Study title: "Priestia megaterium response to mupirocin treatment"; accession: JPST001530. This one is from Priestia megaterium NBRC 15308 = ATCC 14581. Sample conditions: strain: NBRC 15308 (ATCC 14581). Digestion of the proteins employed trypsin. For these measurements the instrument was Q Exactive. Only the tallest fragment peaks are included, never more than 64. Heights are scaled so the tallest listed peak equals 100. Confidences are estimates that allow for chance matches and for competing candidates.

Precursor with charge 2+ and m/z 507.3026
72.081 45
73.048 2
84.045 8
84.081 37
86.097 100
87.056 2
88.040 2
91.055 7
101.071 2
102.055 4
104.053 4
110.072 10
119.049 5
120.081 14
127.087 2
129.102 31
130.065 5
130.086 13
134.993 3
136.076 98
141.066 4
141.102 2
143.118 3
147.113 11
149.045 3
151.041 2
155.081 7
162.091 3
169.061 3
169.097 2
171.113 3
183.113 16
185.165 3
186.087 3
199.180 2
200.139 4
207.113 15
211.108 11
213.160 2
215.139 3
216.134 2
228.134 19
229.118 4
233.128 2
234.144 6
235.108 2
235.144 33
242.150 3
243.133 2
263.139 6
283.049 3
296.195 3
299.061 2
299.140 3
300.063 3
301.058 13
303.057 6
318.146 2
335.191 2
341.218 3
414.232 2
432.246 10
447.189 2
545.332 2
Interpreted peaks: [(84.045, "immonium Q-NH3"), (84.081, "immonium K-NH3"), (86.097, "immonium L/I"), (87.056, "immonium N"), (101.071, "immonium Q"), (129.102, "y1-H2O"), (130.086, "y1-NH3"), (147.113, "y1"), (200.139, "a2"), (211.108, "b2-NH3"), (216.134, "y2-H2O"), (228.134, "b2"), (234.144, "y2"), (335.191, "y3"), (341.218, "b3"), (414.232, "y4-H2O"), (432.246, "y4"), (545.332, "y5")]
ID: LNLQIPTSK
How sure: 0.99
Calculated mass: 1012.5917 Da
Mass error: -1.0 ppm
Matched intensity: 42%
From protein: ABC transporter family protein (BG04_5948, A0A0B6AGG2)
Protein positions: 22-30
Organism: Priestia megaterium
Precursor neutral mass: 1012.591 Da
Residues the ladder does not order: L1-N2